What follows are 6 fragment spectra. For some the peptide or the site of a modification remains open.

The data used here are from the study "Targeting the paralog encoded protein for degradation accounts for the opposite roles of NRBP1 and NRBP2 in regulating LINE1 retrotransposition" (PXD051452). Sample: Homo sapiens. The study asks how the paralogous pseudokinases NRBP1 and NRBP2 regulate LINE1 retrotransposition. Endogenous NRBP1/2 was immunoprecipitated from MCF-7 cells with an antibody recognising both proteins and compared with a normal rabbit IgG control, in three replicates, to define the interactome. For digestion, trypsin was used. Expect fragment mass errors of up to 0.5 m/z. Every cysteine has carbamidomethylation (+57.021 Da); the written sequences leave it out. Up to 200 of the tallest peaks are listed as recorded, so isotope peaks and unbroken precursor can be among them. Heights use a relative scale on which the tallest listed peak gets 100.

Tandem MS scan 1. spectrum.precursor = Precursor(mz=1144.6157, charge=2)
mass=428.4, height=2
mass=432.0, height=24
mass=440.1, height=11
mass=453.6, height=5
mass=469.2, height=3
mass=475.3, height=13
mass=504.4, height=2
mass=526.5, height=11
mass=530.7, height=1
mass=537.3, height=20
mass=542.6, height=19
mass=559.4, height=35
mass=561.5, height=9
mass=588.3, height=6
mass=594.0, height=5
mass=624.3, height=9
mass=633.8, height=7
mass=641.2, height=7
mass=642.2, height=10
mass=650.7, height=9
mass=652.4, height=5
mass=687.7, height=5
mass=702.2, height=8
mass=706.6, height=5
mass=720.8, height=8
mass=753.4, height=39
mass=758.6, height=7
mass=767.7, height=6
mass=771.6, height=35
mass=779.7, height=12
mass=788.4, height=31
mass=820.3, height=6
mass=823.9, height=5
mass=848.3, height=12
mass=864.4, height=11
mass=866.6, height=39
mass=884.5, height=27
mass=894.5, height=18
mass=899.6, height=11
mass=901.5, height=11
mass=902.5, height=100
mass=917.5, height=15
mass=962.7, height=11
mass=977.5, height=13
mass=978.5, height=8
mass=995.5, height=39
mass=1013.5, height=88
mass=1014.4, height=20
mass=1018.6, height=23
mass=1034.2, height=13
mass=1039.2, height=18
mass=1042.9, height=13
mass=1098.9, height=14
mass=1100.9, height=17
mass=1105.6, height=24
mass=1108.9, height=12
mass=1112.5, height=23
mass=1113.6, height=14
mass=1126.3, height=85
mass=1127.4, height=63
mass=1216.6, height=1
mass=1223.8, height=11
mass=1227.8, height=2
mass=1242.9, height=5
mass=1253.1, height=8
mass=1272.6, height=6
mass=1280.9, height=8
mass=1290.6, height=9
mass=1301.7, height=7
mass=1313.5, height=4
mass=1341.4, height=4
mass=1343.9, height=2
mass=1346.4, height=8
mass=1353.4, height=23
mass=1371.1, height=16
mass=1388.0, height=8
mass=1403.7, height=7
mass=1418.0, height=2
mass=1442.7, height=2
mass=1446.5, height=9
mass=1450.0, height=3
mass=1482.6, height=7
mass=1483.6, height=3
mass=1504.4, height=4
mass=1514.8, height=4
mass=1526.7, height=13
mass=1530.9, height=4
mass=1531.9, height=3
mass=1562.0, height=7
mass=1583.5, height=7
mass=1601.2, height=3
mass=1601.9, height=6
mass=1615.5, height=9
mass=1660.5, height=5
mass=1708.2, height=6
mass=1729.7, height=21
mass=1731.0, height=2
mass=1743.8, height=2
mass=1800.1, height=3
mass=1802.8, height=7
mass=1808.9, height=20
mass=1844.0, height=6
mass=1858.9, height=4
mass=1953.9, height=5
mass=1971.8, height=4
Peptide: LLEIITTTIEE(me)TETQNQGIK
Estimated probability: 80%
Next best: LLEIITTTIE(me)ETETQNQGIK (prob. 10%)
Source protein: Epiplakin (EPPK1, P58107)
Protein's organism: Homo sapiens
Assigned peaks (top candidate):
y13++: 753.4
y5: 559.4
y7: 788.4
y9: 1018.6
b15: 1729.7
y8: 917.5
y8-H2O: 899.6
y16-H2O++: 901.5
y11: 1290.6
y12: 1403.7
y16-NH3: 1802.8
b16: 1844.0
b14: 1601.9
y11-H2O: 1272.6
b17-H2O: 1953.9
b4: 469.2

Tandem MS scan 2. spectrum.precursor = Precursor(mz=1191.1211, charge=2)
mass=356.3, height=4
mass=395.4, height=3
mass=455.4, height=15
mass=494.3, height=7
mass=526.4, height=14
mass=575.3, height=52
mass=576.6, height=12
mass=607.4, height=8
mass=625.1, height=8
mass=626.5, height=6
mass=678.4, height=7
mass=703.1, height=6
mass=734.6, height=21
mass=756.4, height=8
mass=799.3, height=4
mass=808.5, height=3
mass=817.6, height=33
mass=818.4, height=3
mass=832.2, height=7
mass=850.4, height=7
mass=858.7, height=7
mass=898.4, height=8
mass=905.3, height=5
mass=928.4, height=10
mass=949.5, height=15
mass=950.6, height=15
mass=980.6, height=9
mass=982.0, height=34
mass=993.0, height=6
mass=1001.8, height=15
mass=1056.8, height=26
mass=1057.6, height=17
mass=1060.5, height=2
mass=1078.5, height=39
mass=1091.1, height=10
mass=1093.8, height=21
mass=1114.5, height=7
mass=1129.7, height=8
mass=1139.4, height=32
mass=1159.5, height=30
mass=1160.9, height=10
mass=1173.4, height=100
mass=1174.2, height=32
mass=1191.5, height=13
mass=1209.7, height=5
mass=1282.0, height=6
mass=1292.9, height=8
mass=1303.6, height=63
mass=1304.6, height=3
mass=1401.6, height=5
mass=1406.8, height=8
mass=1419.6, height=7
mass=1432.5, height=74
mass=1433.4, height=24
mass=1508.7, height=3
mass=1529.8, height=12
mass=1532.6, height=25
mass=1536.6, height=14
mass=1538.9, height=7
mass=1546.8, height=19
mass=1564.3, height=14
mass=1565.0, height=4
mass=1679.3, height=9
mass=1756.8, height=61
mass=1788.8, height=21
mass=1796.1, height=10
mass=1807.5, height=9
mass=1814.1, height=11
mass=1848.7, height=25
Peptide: (ac)-ILEGLGPQVELPLYNQPSDTR
Estimated probability: 85%
Next best: none of these (prob. 15%)
Bond coverage: 10 of 20
Source protein: Nuclear receptor corepressor 2 (NCOR2, Q9Y618)
Protein's organism: Homo sapiens
Assigned peaks:
y12: 1432.5
y11: 1303.6
y15: 1756.8
y5: 575.3
b10: 1078.5
y7: 817.6
y12 13C: 1433.4
b16-H2O: 1788.8
y9: 1093.8
b14-H2O: 1546.8
b9: 949.5
b4: 455.4
y16: 1814.1
y8: 980.6
b6-H2O: 607.4
b8: 850.4
b13: 1401.6
y7-H2O: 799.3
b14: 1565.0
y11 13C: 1304.6
y7 13C: 818.4
b10-H2O: 1060.5

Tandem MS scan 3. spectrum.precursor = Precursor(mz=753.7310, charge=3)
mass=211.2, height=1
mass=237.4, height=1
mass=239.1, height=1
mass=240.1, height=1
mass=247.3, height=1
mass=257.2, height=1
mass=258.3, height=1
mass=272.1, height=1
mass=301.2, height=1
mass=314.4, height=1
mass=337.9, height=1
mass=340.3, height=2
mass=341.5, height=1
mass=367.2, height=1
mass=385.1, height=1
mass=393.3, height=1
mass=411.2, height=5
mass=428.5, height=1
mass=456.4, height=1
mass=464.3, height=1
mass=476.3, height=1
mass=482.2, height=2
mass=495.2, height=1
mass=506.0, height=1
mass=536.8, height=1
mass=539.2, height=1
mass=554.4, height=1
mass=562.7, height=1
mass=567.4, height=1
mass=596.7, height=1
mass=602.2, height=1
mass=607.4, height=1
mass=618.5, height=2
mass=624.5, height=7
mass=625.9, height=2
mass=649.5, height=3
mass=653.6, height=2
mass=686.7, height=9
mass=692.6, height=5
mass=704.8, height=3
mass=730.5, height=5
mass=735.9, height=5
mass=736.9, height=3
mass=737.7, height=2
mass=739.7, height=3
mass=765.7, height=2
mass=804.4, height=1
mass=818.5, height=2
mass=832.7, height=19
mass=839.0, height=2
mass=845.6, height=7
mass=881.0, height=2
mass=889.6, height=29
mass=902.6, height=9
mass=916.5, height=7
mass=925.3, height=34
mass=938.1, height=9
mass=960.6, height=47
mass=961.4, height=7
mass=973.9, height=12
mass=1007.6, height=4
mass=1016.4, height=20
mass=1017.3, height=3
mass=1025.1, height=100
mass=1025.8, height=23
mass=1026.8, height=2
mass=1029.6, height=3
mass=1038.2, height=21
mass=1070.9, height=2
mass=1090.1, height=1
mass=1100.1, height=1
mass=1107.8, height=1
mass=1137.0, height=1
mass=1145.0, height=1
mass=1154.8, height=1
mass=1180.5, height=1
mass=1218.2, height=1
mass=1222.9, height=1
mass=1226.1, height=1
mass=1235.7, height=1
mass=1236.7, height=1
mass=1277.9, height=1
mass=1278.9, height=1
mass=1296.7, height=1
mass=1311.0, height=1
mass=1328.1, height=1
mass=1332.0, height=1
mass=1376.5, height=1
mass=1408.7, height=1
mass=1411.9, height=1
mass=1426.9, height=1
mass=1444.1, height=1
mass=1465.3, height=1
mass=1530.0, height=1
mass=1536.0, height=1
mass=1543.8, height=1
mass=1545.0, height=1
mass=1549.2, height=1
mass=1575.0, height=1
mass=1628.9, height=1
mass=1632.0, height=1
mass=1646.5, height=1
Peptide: (+26)-ALEAANGELEVKIRDWYQK
Estimated probability: 85%
Next best: none of these (prob. 15%)
Bond coverage: 7 of 18
Source protein: Keratin, type I cytoskeletal 19 (KRT19, P08727)
Protein's organism: Homo sapiens
Assigned peaks:
y17++: 1025.1
y16++: 960.6
y15++: 925.3
y14++: 889.6
y17-H2O++ or y17-NH3++: 1016.4
y13++: 832.7
b16-H2O++: 902.6
y4: 624.5
y11-H2O++: 730.5
b4: 411.2
b10-NH3: 1007.6
b7: 653.6
b15++: 818.5
b5: 482.2

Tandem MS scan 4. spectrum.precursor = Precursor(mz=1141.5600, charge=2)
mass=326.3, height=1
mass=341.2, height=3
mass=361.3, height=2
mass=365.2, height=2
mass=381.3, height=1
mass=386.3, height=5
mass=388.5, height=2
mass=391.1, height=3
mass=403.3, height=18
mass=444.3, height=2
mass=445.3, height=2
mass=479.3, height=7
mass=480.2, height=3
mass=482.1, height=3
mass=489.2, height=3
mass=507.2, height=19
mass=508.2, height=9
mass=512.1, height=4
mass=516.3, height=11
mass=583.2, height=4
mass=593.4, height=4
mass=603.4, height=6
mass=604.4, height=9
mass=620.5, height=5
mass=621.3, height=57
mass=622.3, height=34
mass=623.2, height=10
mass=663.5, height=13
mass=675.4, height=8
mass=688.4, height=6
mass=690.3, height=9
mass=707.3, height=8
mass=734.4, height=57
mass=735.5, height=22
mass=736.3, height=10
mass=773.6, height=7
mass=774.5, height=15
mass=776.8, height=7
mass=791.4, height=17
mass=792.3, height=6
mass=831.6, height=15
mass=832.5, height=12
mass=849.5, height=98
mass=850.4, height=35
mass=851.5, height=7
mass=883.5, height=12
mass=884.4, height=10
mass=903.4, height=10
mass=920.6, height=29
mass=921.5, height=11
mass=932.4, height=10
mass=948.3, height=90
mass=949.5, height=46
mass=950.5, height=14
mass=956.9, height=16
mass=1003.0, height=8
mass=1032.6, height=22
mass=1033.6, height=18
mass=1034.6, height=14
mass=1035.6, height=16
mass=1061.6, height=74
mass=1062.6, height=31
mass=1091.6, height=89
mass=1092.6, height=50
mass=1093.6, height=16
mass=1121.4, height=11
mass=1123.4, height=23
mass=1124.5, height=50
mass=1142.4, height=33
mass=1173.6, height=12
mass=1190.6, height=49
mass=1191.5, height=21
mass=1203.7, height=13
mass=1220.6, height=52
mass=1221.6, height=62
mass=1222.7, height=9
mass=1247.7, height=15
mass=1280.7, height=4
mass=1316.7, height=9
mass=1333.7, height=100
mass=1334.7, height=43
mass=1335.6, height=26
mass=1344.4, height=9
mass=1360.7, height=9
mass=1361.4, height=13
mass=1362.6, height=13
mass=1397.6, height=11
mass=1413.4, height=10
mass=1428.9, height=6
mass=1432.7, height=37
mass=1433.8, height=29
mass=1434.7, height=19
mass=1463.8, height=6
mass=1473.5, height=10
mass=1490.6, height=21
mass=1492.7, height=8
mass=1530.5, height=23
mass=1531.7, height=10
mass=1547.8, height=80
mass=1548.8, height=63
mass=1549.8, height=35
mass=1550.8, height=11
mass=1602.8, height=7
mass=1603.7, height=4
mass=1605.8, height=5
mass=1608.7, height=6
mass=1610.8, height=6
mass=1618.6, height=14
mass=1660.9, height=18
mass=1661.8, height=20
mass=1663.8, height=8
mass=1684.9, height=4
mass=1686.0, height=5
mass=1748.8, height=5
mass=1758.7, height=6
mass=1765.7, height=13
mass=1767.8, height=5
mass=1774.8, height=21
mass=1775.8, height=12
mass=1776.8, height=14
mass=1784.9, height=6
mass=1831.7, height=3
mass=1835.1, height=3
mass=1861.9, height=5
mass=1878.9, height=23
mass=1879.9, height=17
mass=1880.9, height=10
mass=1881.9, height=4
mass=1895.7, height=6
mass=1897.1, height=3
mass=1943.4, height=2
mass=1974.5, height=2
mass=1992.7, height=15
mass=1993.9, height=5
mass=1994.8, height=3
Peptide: (ac)-QDGMFDLVANGGASLTLVFER
Estimated probability: 40%
Next best: none of these (prob. 60%)
Assigned peaks:
b7: 849.5
b8: 948.3
b5: 621.3
y10: 1092.6
b11: 1190.6
b8 13C: 949.5
y13: 1334.7
b7 13C: 850.4
y14: 1433.8
y13 13C: 1335.6
b11 13C: 1191.5
y14 13C: 1434.7
y10 13C: 1093.6
y9: 1035.6
b12: 1247.7
y16++: 831.6
y5: 663.5
b16-NH3: 1602.8
b5-H2O: 603.4
a5: 593.4
b16-NH3 13C: 1603.7
b3-NH3: 326.3

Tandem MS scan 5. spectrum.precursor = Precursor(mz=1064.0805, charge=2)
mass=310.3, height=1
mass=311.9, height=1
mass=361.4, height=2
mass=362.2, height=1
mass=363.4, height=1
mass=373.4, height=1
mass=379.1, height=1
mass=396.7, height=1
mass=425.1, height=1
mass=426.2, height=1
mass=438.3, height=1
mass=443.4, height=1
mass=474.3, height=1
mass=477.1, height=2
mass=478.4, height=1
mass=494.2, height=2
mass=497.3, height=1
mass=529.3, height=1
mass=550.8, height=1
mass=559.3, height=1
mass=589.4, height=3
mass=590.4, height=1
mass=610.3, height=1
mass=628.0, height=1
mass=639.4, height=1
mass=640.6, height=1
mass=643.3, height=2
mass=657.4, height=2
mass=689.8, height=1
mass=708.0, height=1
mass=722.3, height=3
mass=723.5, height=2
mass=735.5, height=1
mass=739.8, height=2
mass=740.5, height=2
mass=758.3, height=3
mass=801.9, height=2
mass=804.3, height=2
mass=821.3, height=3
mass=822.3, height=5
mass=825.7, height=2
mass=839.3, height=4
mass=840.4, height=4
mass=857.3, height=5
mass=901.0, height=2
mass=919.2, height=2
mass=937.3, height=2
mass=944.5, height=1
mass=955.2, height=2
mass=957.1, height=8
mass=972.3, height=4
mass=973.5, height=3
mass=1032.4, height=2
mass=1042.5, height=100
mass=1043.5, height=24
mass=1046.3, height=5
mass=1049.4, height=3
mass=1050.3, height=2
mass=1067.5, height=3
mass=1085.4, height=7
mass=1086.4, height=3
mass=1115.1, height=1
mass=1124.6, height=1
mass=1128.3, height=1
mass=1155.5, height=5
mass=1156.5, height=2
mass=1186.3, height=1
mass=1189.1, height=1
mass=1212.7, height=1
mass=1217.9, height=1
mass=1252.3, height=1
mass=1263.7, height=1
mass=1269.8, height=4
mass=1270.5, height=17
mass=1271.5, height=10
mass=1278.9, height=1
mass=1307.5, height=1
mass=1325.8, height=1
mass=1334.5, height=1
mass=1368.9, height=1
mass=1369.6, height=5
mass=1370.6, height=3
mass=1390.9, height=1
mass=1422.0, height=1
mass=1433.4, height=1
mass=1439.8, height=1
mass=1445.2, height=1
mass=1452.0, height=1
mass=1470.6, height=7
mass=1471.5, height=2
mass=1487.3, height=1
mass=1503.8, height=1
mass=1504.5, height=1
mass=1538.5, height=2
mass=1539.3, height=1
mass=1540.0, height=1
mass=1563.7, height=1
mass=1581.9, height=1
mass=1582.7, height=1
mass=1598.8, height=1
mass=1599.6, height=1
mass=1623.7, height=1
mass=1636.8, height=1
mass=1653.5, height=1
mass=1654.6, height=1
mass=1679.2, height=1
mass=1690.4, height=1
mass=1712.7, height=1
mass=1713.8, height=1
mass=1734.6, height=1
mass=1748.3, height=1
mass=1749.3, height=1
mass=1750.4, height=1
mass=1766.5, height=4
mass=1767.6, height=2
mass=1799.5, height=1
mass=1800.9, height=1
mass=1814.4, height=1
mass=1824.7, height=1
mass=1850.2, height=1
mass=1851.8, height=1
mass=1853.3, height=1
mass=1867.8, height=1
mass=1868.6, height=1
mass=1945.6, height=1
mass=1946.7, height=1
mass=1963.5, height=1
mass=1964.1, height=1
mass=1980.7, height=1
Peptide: TILSNQTVDIPE(me)NVDITLK
Estimated probability: 80%
Next best: none of these (prob. 20%)
Assigned peaks:
y9: 1042.5
y9 13C: 1043.5
y11: 1270.5
y11 13C: 1271.5
y17++: 957.1
y13: 1470.6
b10: 1085.4
y10: 1155.5
y12: 1369.6
b8: 857.3
b8-NH3: 840.4
b9: 972.3
b8-H2O: 839.3
y5: 589.4
b10-H2O: 1067.5
b7: 758.3
b9 13C: 973.5
b10 13C: 1086.4
y12 13C: 1370.6
b9-NH3: 955.2
y13 13C: 1471.5
y10 13C: 1156.5
y5 13C: 590.4

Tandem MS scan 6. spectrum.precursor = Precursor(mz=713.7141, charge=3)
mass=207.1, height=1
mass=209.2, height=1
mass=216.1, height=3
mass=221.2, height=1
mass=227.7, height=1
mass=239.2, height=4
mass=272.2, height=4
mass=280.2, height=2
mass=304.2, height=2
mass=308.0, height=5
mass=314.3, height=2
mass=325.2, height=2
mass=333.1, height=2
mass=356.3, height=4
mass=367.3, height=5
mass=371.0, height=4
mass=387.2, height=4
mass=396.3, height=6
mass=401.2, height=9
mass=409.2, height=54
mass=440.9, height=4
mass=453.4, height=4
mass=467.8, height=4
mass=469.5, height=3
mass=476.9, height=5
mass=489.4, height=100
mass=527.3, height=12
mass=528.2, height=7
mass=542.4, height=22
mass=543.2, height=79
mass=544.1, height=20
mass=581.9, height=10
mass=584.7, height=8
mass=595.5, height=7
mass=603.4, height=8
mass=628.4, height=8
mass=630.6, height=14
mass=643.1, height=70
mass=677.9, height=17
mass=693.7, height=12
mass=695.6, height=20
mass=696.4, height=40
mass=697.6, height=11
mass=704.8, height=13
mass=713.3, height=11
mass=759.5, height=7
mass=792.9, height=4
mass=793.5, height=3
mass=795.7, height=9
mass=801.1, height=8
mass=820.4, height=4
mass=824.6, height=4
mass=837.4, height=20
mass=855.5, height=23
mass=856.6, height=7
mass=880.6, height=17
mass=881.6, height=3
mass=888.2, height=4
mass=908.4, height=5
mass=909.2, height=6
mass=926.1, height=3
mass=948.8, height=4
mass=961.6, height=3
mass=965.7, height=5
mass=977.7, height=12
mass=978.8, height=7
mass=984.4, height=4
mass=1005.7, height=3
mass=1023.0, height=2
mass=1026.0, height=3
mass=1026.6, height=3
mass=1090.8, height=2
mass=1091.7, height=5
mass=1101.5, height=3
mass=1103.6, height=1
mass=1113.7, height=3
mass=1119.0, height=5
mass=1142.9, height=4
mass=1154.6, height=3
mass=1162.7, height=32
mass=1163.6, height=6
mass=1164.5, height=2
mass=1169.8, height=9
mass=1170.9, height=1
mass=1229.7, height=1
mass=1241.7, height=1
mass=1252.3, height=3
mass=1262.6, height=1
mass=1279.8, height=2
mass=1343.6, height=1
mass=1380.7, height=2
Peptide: (+26)-NHM(ox)DITTPPLPPVAPEVLR
Estimated probability: 35%
Next best: none of these (prob. 65%)
Assigned peaks:
y9++: 489.4
y12++: 643.1
b10: 1162.7
b7: 855.5
b7-H2O: 837.4
y8: 880.6
b11++: 630.6
y13++: 693.7
y9: 977.7
b10++: 581.9
y11-H2O: 1169.8
y5-H2O: 595.5
y9 13C: 978.8
b7 13C: 856.6
b10 13C: 1163.6
b8++: 476.9
y8++: 440.9
y8 13C: 881.6
y10: 1090.8
y11-H2O 13C: 1170.9